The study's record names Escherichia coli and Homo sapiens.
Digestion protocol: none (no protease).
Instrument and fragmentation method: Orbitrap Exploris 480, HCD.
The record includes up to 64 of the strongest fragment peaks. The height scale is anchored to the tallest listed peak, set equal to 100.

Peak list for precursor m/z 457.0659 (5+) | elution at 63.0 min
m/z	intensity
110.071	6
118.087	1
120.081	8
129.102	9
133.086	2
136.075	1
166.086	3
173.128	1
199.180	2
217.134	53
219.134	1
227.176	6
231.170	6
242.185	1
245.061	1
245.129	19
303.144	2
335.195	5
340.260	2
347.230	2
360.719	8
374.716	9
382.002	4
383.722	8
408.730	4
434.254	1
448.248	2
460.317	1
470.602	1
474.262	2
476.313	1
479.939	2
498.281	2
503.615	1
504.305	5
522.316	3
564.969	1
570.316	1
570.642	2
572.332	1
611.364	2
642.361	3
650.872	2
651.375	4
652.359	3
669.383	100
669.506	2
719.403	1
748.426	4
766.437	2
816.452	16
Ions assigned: none
Proposed peptides: unknown
Measured neutral mass: 2280.293 Da